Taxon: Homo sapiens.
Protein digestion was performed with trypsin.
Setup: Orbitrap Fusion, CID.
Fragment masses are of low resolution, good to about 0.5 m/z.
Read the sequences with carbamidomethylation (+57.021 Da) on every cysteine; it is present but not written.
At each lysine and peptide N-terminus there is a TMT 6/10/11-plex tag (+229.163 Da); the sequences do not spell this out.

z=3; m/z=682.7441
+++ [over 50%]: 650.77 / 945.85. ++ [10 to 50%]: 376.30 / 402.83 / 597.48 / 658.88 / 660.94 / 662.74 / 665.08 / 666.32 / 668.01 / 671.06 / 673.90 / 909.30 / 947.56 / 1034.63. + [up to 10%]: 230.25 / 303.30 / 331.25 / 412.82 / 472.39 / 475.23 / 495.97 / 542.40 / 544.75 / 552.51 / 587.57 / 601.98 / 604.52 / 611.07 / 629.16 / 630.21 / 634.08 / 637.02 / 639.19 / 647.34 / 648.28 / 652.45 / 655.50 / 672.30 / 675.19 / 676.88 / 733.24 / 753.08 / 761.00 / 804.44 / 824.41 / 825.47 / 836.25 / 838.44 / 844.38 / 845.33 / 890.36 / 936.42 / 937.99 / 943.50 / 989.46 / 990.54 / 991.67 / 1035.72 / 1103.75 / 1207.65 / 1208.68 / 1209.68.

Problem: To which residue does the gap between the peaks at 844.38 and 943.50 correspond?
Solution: Between the peaks lies a gap of 99.12, matching valine (V), for which the residue mass is 99.07.

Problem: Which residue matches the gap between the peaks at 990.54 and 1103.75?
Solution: Gap of 113.21 observed, consistent with residue mass 113.08 for leucine or isoleucine (L/I).

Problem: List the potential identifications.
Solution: PSQSTNVLGEAKK
Posterior probability: 0.99

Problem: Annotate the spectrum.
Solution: y1 = 376.30; y3++ = 402.83; b7++ = 472.39; b3 = 542.40; y6++ = 552.51; y7++ = 601.98; y8++ = 658.88; precursor-H2O+++ = 676.88; y10++ = 753.08; y3 = 804.44; b6 = 844.38; b7 = 943.50; y5 = 990.54; y5 13C = 991.67; y6 = 1103.75

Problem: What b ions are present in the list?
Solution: b3, b6 and b7.

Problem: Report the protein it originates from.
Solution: Immunoglobulin G-binding protein A (spa, P38507, Staphylococcus aureus), residues 133 to 145.